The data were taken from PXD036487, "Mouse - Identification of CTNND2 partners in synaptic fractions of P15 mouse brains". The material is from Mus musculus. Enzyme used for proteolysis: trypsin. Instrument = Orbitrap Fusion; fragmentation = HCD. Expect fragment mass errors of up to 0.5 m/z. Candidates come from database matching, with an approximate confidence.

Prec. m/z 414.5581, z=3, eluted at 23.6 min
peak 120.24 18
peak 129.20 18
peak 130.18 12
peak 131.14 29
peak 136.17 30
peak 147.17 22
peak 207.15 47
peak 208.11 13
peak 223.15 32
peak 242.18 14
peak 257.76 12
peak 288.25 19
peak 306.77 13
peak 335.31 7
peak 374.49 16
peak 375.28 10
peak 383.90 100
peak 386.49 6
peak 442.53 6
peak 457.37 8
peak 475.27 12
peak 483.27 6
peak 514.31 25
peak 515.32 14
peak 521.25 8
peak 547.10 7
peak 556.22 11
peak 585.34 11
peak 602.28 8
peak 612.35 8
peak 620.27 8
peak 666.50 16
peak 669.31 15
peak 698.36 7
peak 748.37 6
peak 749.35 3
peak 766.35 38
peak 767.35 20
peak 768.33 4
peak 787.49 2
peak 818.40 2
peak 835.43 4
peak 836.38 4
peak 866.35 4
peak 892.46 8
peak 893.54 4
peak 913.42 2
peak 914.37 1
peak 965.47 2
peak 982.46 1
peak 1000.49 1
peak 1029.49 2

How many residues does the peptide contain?
The peptide has 12 residues.

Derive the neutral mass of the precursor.
1240.652 Da; that is (m/z − 1.00728) times 3.

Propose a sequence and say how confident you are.
LQSFPGHTGAVK
Certainty: very high
Runners-up: none

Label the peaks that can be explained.
mz,ion
383.90,y(8) 2+
766.35,y(8)
147.17,y(1)
669.31,y(7)
242.18,b(2)
306.77,y(6) 2+ or b(6)-H2O 2+
475.27,y(5)
612.35,y(6)
335.31,y(7) 2+
748.37,y(8)-H2O
913.42,y(9)
1000.49,y(10)
914.37,y(9) isotope
982.46,y(10)-H2O

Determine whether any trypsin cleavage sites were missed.
No site was missed.

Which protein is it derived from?
WD repeat-containing protein 81 (Wdr81, Q5ND34), residues 1634 to 1645.